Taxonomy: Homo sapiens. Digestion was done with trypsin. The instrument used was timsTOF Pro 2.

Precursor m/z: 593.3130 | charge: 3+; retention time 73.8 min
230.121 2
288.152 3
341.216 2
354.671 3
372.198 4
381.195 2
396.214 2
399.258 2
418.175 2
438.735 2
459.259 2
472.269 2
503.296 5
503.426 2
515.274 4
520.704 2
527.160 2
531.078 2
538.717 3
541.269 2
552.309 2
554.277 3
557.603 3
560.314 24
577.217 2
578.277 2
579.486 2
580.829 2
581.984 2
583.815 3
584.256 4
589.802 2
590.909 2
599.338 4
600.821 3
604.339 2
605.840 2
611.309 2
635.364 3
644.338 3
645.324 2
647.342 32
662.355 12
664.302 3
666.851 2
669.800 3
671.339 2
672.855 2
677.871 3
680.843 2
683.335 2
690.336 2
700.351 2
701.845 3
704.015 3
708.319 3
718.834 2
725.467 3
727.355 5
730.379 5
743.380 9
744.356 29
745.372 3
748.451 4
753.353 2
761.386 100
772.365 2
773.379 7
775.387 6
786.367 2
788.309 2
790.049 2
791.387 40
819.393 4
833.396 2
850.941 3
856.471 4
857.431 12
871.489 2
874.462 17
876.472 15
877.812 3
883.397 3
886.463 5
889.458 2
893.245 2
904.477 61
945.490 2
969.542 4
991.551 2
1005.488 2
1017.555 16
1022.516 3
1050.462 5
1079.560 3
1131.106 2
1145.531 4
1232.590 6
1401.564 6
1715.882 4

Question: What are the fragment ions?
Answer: 503.30 = y4, 560.31 = y5 +G, 647.34 = y6 +S, 761.39 = y7 +N, 381.20 = y7++, 874.46 = y8 +L, 515.27 = b5, 662.36 = b6 +F, 791.39 = b7 +E, 904.48 = b8 +L, 1017.56 = b9 +L, 743.38 = y7-H2O, 744.36 = y7-NH3, 372.20 = y7-H2O++, 856.47 = y8-H2O, 857.43 = y8-NH3, 969.54 = y9-H2O, 644.34 = b6-H2O, 645.32 = b6-NH3, 773.38 = b7-H2O, 886.46 = b8-H2O, 600.82 = b11-H2O++, 876.47 = a8, 341.22 = internal-LLN

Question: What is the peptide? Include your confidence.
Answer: {"KISEGFELLNSGQSIR": 0.99}